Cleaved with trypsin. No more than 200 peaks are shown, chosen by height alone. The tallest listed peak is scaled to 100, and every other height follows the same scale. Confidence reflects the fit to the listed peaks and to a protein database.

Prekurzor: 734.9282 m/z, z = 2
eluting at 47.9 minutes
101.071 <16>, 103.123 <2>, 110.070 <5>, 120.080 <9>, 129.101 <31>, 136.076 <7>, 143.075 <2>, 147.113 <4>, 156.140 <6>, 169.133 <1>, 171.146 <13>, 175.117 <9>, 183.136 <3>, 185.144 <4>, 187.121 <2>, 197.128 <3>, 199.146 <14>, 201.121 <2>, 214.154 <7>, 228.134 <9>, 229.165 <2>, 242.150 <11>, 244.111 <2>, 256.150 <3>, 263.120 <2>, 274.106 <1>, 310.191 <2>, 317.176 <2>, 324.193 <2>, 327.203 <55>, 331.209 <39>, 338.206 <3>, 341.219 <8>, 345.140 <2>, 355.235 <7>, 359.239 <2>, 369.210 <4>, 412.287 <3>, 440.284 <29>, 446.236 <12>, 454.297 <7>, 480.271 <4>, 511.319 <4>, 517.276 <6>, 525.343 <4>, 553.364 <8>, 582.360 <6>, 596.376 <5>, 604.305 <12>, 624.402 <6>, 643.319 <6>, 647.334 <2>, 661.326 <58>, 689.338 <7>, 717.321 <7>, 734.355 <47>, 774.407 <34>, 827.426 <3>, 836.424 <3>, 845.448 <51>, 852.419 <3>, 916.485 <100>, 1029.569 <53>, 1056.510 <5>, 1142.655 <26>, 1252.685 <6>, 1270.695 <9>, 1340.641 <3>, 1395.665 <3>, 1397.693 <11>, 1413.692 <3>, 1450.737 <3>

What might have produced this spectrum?
#1 VVQLIAAIGSAN(+0.98)GVR | 0.99

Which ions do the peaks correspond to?
916.49 is y10 | 661.33 is y7 | 327.20 is b3 | 1029.57 is y11 | 845.45 is y9 | 331.21 is y3 | 774.41 is y8 | 440.28 is b4 | 1142.66 is y12 | 101.07 is imm. Q | 199.15 is b2 | 604.31 is y6 | 446.24 is y4 | 242.15 is int QL | 175.12 is y1 | 228.13 is int VQ | 553.36 is b5 | 341.22 is int VQL | 214.15 is int QL-CO | 355.24 is int QLI | 643.32 is y7-H2O | 624.40 is b6 | 517.28 is y5 | 274.11 is int SAN(+0.98)

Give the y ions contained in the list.
y1, y3, y4, y5, y6, y7, y8, y9, y10, y11 and y12.

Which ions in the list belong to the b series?
b2, b3, b4, b5 and b6.

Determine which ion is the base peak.
The peak at m/z 916.485 belongs to y10, i.e. the last 10 residues (AAIGSANGVR), charge 1+.

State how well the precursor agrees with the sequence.
The theoretical value, m/z 734.9277, yields a relative error of +0.6 ppm.